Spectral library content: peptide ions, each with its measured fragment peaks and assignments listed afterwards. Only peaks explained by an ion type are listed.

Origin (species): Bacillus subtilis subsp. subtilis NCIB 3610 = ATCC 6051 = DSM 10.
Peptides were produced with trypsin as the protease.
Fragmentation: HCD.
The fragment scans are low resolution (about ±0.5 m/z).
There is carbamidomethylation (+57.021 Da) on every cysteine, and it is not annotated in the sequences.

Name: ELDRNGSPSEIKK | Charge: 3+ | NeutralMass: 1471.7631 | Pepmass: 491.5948
|m/z|Intensity|Ion|
|---:|---:|---:|
|773.34|101|b7+i|
|772.16|175|b7|
|702.35|322|y6+i|
|701.32|999|y6|
|685.16|109|b6|
|672.45|135|y12(2+)|
|615.95|474|y11(2+)|
|610.27|141|b5-H2O|
|605.28|94|y5+i|
|604.25|386|y5|
|558.35|76|y10(2+)|
|517.37|75|y4|
|499.23|75|y4-H2O|
|496.19|141|b4-H2O|
|485.64|354|prec-H2O(3+)|
|394.82|101|y7(2+)|
|388.22|127|y3|
|351.51|914|y6(2+)|
|275.25|169|y2|
|225.10|97|b2-H2O|
|215.13|264|a2|
$$$$
Chance of being right: 0.99

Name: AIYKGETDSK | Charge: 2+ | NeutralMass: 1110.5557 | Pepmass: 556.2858
|m/z|Intensity|Ion|
|---:|---:|---:|
|928.48|107|y8+i|
|927.35|457|y8|
|879.31|102|b8+i|
|878.32|311|b8|
|765.40|104|y7+i|
|764.30|401|y7|
|637.19|93|y6+i|
|636.14|605|y6|
|618.12|93|y6-H2O|
|533.27|77|b5|
|464.24|523|y8(2+)|
|450.15|117|y4|
|348.17|105|b3|
|234.13|999|y2|
$$$$
Chance of being right: 0.99

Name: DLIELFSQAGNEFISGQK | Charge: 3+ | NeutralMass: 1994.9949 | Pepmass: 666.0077
|m/z|Intensity|Ion|
|---:|---:|---:|
|1050.50|350|y10|
|979.37|302|y9|
|679.21|522|y6|
|584.21|308|b5|
|538.11|253|b10(2+)|
|532.26|423|y5|
|471.18|591|b4|
|419.19|643|y4|
|342.20|472|b3|
|332.17|261|y3|
|229.08|800|b2|
|201.09|999|a2|
$$$$
Chance of being right: 0.99

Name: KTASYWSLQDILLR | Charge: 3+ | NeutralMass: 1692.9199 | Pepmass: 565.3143
|m/z|Intensity|Ion|
|---:|---:|---:|
|958.50|80|y8+i|
|957.44|157|y8|
|937.41|128|b8|
|825.30|106|b7+i|
|824.28|331|b7|
|758.40|281|y6+i|
|757.39|999|y6|
|740.37|278|y6-NH3|
|737.28|124|b6|
|629.33|951|y5|
|551.24|170|b5|
|533.18|114|b9(2+) or b5-H2O|
|515.30|150|y4+i|
|514.28|431|y4|
|401.17|335|y3|
|379.29|106|y6(2+)|
|369.17|89|b6(2+)|
|288.18|207|y2|
|201.17|145|y3(2+)|
$$$$
Chance of being right: 0.99